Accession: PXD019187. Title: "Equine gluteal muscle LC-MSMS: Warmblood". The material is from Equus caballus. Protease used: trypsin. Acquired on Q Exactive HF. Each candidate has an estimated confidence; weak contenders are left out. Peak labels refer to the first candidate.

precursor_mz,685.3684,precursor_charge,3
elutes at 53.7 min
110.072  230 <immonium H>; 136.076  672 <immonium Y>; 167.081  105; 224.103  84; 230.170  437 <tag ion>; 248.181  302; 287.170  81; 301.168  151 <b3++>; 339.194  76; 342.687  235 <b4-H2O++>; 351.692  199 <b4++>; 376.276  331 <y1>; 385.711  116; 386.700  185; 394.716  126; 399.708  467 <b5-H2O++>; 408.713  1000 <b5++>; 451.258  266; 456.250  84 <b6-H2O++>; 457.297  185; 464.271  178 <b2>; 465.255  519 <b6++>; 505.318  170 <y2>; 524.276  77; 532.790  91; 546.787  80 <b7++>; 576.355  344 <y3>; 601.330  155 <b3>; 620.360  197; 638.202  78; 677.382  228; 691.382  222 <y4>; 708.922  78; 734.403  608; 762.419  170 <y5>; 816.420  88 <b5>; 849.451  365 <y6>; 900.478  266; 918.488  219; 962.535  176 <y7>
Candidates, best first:
#1 (+229.16)-AYHTNLYLSADAEK(+229.16) (99%)
Formula: C87[13C]8H146N20[15N]2O28 | Calculated mass: 2053.0886 Da | Share of listed intensity explained: 65% | Taxon: Equus caballus | Neutral mass: 2053.083 Da | Residues the ladder does not order: A1-Y2